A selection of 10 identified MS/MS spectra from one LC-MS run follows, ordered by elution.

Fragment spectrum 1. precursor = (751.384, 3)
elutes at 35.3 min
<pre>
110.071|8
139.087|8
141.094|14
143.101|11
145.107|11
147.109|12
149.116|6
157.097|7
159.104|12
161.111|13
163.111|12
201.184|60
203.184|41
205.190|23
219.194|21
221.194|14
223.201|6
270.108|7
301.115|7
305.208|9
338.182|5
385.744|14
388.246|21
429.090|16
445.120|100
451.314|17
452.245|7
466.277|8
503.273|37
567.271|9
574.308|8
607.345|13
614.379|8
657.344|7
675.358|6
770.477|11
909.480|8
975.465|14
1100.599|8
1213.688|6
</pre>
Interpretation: (+304.21)-M(+15.99)DATANDITNDRYK(+304.21)
Assignment confidence: highly likely
Other candidates: none in contention
Intensity explained: 27%; Bonds covered: 7 of 13; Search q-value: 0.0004; Protein match: Protein disulfide-isomerase A4 (Pdia4, P38659)
Peak assignments:
  503.273 b2-CH4SO
  451.314 y1
  975.465 b7-CH4SO
  385.744 y3++
  607.345 y7++
  770.477 y3
  305.208 tag ion
  567.271 b2
  574.308 b3-CH4SO
  1100.599 y6
  614.379 y2
  452.245 b1
  1213.688 y7
  675.358 b4-CH4SO

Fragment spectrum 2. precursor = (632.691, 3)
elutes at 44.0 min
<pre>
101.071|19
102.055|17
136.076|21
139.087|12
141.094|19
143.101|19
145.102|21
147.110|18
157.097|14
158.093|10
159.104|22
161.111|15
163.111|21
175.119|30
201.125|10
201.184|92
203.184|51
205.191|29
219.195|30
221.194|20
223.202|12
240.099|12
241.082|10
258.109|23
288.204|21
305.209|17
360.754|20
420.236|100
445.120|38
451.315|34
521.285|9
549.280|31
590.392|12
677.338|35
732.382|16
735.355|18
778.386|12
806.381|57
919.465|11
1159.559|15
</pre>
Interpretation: (+304.21)-DEQELQEIRK(+304.21)
Assignment confidence: almost certain
Other candidates: none in contention
Intensity explained: 38%; Bonds covered: 7 of 9; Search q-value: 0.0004; Protein match: Dual serine/threonine and tyrosine protein kinase (Dstyk, Q6XUX2)
Peak assignments:
  420.236 b1
  806.381 b4
  677.338 b3
  451.315 y1
  549.280 b2
  360.754 y3++
  101.071 Q immonium
  305.209 tag ion
  102.055 E immonium
  778.386 a4
  590.392 y2-NH3
  919.465 b5
  521.285 a2

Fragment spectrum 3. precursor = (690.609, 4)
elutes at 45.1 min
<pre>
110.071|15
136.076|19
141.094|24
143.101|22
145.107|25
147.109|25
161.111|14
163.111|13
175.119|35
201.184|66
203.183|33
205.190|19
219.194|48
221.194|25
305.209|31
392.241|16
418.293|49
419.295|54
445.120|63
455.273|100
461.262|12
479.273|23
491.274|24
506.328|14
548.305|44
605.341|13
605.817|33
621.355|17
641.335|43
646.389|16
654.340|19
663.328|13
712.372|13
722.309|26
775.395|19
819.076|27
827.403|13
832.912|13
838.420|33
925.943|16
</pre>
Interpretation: (+304.21)-SSPFDNRLNVDDADSTK(+304.21)NR
Assignment confidence: highly likely
Other candidates: none in contention
Intensity explained: 38%; Bonds covered: 8 of 18; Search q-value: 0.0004; Protein match: Secretogranin-3 (Scg3, P47868)
Peak assignments:
  455.273 y5++
  548.305 y7++
  641.335 y14+++
  175.119 y1
  605.817 y8++
  838.420 b5
  305.209 tag ion
  479.273 b2
  775.395 b11++
  925.943 b14++
  392.241 b1
  663.328 y9++
  832.912 b12++
  461.262 b2-H2O

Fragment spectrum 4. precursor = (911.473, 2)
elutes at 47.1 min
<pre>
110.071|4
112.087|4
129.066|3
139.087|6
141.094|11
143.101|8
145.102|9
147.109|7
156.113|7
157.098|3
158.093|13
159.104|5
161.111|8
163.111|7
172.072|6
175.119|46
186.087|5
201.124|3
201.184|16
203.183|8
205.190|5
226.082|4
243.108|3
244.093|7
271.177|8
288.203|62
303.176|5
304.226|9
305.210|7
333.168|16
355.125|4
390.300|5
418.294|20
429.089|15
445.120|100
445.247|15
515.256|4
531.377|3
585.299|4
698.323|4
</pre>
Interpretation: (+304.21)-ILANGQM(+15.99)NEQDIR
Assignment confidence: highly likely
Other candidates: none in contention
Intensity explained: 36%; Bonds covered: 4 of 12; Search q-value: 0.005; Protein match: Dual specificity mitogen-activated protein kinase kinase 5 (Map2k5, Q62862)
Peak assignments:
  288.203 y2
  175.119 y1
  418.294 b1
  158.093 y1-NH3
  271.177 y2-NH3
  305.210 tag ion
  390.300 a1
  112.087 R-NH3 immonium
  531.377 b2
  243.108 ANG internal

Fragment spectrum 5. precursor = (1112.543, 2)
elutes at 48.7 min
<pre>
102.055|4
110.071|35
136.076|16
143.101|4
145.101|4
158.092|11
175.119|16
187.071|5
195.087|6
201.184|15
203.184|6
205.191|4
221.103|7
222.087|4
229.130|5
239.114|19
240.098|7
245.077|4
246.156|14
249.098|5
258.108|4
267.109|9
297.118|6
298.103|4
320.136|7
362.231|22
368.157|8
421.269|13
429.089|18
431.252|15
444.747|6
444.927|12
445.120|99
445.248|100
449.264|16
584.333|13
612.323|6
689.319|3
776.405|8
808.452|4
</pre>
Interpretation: (+304.21)-GSYLTHEASGLDEQGEAR
Assignment confidence: highly likely
Other candidates: none in contention
Intensity explained: 38%; Bonds covered: 6 of 17; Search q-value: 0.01; Protein match: Cell adhesion molecule 4 (Cadm4, Q1WIM1)
Peak assignments:
  110.071 H immonium
  362.231 b1
  449.264 b2
  175.119 y1
  136.076 Y immonium
  431.252 b2-H2O
  246.156 y2
  421.269 a2
  584.333 a3
  158.092 y1-NH3
  368.157 THE internal
  240.098 GEA-H2O internal
  612.323 b3
  229.130 y2-NH3
  808.452 b5-H2O
  102.055 E immonium
  258.108 GEA internal
  689.319 y6

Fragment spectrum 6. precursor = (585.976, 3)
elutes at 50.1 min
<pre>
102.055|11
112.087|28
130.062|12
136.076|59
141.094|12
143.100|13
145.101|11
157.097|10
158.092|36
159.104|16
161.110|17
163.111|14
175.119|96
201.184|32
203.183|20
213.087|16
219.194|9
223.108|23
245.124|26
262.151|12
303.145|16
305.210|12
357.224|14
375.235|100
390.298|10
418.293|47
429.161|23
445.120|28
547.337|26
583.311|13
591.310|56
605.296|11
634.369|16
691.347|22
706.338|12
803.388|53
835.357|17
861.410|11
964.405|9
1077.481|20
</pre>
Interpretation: (+304.21)-LESYRPDTDLSR
Assignment confidence: almost certain
Other candidates: none in contention
Intensity explained: 71%; Bonds covered: 9 of 11; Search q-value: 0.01; Protein match: Cyclin Y (Ccny, A0A8I5ZU57)
Peak assignments:
  375.235 y3
  175.119 y1
  136.076 Y immonium
  591.310 y5
  803.388 y7
  418.293 b1
  158.092 y1-NH3
  112.087 R-NH3 immonium
  245.124 y2-NH3
  547.337 b2
  429.161 PDTD internal
  691.347 b9++
  634.369 b3
  213.087 PD internal
  357.224 y3-H2O
  583.311 b7++
  262.151 y2
  706.338 y6
  305.210 tag ion
  102.055 E immonium
  605.296 y10++
  390.298 a1

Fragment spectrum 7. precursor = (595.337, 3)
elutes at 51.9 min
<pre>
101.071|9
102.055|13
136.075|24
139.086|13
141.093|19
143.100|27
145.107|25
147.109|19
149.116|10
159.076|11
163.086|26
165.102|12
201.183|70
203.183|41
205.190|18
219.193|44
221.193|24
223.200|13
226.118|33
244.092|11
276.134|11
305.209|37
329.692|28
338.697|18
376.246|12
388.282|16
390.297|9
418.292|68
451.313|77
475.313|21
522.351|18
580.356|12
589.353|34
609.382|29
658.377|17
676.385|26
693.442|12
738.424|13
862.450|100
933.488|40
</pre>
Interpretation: (+304.21)-LGNSADALESAK(+304.21)
Assignment confidence: almost certain
Other candidates: none in contention
Intensity explained: 48%; Bonds covered: 10 of 11; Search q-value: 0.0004; Protein match: Peroxisomal biogenesis factor 11 beta (Pex11b, Q4KM24)
Peak assignments:
  862.450 b6
  451.313 y1
  418.292 b1
  933.488 b7
  305.209 tag ion
  589.353 b3
  609.382 y3
  676.385 b4
  475.313 b2
  522.351 y2
  658.377 b4-H2O
  738.424 y4
  102.055 E immonium
  159.076 SA internal
  390.297 a1

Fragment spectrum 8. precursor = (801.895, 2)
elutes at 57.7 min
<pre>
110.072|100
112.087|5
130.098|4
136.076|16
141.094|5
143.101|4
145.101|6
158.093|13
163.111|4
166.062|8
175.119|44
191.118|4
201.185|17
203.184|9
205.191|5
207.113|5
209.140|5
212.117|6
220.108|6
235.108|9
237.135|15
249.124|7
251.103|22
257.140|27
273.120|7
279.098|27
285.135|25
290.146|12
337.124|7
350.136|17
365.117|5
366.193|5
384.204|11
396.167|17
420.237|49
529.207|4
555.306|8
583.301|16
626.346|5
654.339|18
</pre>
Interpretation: (+304.21)-DYAFVHFEDR
Assignment confidence: almost certain
Other candidates: none in contention
Intensity explained: 68%; Bonds covered: 5 of 9; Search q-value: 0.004
Peak assignments:
  110.072 H immonium
  420.237 b1
  175.119 y1
  257.140 HF-CO internal
  285.135 HF internal
  654.339 b3
  136.076 Y immonium
  583.301 b2
  237.135 VH internal
  158.093 y1-NH3
  290.146 y2
  384.204 FVH internal
  235.108 YA internal
  555.306 a2
  273.120 y2-NH3
  209.140 VH-CO internal
  112.087 R-NH3 immonium
  626.346 a3
  207.113 YA-CO internal
  529.207 HFED internal

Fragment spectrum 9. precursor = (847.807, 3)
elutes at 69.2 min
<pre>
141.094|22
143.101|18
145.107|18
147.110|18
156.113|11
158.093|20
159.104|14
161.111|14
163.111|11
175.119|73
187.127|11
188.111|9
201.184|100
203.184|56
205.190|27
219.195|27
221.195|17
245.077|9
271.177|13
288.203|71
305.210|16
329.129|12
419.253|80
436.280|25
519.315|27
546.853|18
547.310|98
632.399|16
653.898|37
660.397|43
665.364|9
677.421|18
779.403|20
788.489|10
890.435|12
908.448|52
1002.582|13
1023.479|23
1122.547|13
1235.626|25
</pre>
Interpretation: (+304.21)-NQIK(+304.21)VDLVDENFTELR
Assignment confidence: almost certain
Other candidates: none in contention
Intensity explained: 60%; Bonds covered: 12 of 15; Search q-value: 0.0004; Protein match: Ubiquitin-conjugating enzyme E2 K (Ube2k, A0A8I6A356)
Peak assignments:
  547.310 b2
  419.253 b1
  175.119 y1
  288.203 y2
  908.448 y7
  660.397 b3
  653.898 b6++
  519.315 a2
  1235.626 y10
  1023.479 y8
  779.403 y6
  158.093 y1-NH3
  546.853 b4++
  305.210 tag ion
  632.399 a3
  1122.547 y9
  271.177 y2-NH3
  890.435 y7-H2O
  665.364 y5
  245.077 DE internal

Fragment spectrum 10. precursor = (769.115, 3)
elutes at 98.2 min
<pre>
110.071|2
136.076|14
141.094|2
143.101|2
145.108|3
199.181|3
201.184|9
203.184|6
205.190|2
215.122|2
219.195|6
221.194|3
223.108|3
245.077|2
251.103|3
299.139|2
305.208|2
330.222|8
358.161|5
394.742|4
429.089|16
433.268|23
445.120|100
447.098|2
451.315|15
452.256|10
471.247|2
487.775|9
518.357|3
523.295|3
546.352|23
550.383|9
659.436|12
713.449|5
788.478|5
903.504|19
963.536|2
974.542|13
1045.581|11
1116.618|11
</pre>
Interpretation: (+304.21)-QILEDAAALISYYVK(+304.21)
Assignment confidence: almost certain
Other candidates: none in contention
Intensity explained: 48%; Bonds covered: 12 of 14; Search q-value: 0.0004
Peak assignments:
  433.268 b1
  546.352 b2
  903.504 b5
  451.315 y1
  136.076 Y immonium
  974.542 b6
  659.436 b3
  1045.581 b7
  1116.618 b8
  550.383 y2
  358.161 LED internal
  788.478 b4
  713.449 y3
  223.108 SY-CO internal
  251.103 SY internal
  518.357 a2
  245.077 ED internal
  305.208 tag ion
  471.247 ILED internal
  963.536 y5

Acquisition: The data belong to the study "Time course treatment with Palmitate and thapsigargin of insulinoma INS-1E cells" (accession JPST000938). Sample from Rattus rattus. Recorded for this sample: material: INS-1E insulinoma cells; strain: INS-1E. The digest was prepared with trypsin. The peptide ions were fragmented by HCD; the mass spectrometer was LTQ Orbitrap Velos.